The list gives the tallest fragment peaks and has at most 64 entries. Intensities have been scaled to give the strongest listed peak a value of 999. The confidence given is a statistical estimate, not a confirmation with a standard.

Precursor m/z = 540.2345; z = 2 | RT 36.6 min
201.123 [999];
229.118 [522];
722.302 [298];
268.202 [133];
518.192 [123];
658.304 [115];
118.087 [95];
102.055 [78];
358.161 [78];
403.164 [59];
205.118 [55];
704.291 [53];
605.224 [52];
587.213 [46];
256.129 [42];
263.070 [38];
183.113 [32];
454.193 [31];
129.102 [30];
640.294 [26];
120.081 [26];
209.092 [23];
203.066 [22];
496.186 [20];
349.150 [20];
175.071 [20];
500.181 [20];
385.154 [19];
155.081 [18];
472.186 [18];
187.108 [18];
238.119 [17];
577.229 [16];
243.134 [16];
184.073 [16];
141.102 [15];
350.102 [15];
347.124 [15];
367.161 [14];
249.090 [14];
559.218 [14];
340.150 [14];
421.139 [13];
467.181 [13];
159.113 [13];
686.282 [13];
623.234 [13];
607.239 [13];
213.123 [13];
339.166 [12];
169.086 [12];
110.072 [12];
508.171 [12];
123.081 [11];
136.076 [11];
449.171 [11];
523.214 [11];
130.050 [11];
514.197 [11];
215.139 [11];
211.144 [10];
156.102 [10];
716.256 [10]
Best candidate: DLEPGTM(ox)DSV (99%)
Precursor mass error: +5.2 ppm
Explained intensity: 80%
Bond coverage: 5 of 9
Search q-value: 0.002
Order not fixed by the main ion series: D1-L2, P4-T6, M7-D8
Fragment annotation: immonium E = 102.06, y1 = 118.09, int(PG) = 155.08, int(DS-CO) = 175.07, y2-H2O = 187.11, a2 = 201.12, int(DS) = 203.07, y2 = 205.12, int(LE-CO) = 215.14, b2 = 229.12, int(PGT-H2O) = 238.12, int(LE) = 243.13, int(TM(ox)) = 249.09, int(PGT) = 256.13, int(M(ox)D) = 263.07, b3-H2O = 340.15, int(M(ox)DS) = 350.10, b3 = 358.16, int(PGTM(ox)) = 403.16, int(GTM(ox)D) = 421.14, y4-H2O = 449.17, y4 = 467.18, int(PGTM(ox)D) = 518.19, int(PGTM(ox)DS) = 605.22, y6-H2O = 607.24, y7-CH4SO = 658.30, y7-H2O = 704.29, y7 = 722.30

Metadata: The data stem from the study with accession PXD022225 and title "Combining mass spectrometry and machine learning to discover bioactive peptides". Organism of origin: Mus musculus. The sample: material: brain; strain: C57BL/KS; genotype: Lepr db/+; health: lean control; time: age 15 weeks. The peptides were analyzed without enzymatic digestion. Precursors were fragmented using HCD.